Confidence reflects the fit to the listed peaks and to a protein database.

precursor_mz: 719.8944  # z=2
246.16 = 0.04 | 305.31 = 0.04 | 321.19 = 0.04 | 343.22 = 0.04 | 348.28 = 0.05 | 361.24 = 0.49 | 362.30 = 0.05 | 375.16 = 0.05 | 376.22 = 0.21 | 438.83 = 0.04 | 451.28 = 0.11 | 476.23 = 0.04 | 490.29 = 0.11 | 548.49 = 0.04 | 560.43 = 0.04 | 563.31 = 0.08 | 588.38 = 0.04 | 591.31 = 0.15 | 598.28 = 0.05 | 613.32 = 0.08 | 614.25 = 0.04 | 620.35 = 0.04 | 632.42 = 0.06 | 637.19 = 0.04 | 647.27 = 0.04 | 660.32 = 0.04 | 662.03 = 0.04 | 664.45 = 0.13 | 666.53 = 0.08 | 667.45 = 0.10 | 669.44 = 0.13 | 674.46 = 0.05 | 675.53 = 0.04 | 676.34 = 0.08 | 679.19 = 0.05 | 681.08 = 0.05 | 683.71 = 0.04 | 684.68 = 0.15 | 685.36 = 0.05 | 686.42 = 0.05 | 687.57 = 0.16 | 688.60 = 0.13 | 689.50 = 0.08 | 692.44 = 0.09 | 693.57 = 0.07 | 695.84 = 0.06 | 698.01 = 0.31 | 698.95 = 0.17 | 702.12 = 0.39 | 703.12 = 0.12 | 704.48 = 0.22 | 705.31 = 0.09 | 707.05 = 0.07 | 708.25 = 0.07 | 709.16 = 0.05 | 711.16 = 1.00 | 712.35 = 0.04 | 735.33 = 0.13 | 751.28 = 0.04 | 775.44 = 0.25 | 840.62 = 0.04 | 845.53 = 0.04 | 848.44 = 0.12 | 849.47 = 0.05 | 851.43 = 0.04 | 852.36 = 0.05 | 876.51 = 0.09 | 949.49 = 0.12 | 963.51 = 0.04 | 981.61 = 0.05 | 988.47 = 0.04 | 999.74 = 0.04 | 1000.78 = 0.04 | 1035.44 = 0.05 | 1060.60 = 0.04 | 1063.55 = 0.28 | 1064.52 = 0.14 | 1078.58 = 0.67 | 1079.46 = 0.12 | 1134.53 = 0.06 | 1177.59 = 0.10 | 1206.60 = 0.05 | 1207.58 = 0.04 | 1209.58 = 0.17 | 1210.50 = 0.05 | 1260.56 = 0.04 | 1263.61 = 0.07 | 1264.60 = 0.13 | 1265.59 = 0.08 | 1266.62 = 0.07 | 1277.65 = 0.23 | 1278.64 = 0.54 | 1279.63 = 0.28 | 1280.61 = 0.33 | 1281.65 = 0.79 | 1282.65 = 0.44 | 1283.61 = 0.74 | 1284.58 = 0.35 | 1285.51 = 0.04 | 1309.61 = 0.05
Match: [TMTpro]-ANTLATSDVSR (0.99)
Formula: C53[13C]7H104N16[15N]2O22 | Theoretical neutral mass: 1437.7748 Da | Precursor mass error: -0.4 ppm | Backbone bonds with an ion: 10 of 10 | Organism: Homo sapiens
Peaks accounted for:
711.16 → precursor-H2O++
1078.58 → b8+
361.24 → y3+
1063.55 → y10+
775.44 → b5+
704.48 → b4+
376.22 → b1+
591.31 → b3+
1064.52 → y10+ isotope
1264.60 → b10+
735.33 → y7+
664.45 → y6+
949.49 → y9+
1079.46 → b8+ isotope
848.44 → y8+
490.29 → b2+
1177.59 → b9+
876.51 → b6+
705.31 → b4+ isotope
563.31 → a3+ or y5+
676.34 → a4+
1265.59 → b10+ isotope
686.42 → b4-H2O+
348.28 → a1+
362.30 → y3+ isotope
849.47 → y8+ isotope
647.27 → y6-NH3+
476.23 → y4+
343.22 → y3-H2O+
963.51 → b7+
1060.60 → b8-H2O+

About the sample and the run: Sample origin: Homo sapiens. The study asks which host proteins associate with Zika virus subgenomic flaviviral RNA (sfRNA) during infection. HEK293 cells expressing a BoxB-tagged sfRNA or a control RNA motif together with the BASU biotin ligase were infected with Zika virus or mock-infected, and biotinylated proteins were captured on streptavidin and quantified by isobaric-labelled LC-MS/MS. Biotin-labelled proteins captured on streptavidin magnetic beads, eluted by boiling, digested, TMT labelled, peptides fractionated; LC-MS/MS on Q Exactive Orbitrap. Sample details: strain: HEK293; material: streptavidin pulldown of cell lysate; extract: biotinylated proteins (BASU proximity labelling, streptavidin enrichment); mixed conditions: ZIKV sfRNA-BoxB or control RNA motif, Zika virus or mock infection. For digestion, trypsin was used. Instrument and fragmentation method: Q Exactive HF, CID. Expect fragment mass errors of up to 0.5 m/z.